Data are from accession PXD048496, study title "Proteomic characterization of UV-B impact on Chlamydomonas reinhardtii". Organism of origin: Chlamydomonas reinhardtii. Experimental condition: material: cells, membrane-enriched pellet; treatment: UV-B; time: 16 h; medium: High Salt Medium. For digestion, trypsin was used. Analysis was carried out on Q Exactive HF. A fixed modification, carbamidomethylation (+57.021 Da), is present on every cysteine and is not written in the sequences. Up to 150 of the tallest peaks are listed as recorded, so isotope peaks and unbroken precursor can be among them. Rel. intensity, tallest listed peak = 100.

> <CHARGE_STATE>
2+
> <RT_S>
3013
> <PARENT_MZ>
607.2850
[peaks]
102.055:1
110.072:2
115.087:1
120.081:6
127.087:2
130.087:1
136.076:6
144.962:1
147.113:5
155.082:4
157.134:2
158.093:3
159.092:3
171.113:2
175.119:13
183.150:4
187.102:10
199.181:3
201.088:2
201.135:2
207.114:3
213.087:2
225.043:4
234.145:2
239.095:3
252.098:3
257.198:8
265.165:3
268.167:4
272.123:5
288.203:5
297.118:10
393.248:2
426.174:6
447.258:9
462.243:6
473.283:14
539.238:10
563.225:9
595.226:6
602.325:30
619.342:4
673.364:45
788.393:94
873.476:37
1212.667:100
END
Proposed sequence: [-17.0265]-QWQDAENALR (secure)
Elemental formula: C52H76N16O18
Mass error: +2.6 ppm
Bond coverage: 6 of 9
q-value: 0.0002
Organism: Chlamydomonas reinhardtii
Order taken from the database: Q1-Q3, N7-A8
Fragment matches:
imm E 102.055
y1-NH3 158.093
imm W 159.092
y1 175.119
internal AE 201.088
y2 288.203
b3 426.174
y4 473.283
y5 602.325
y6 673.364
y7 788.393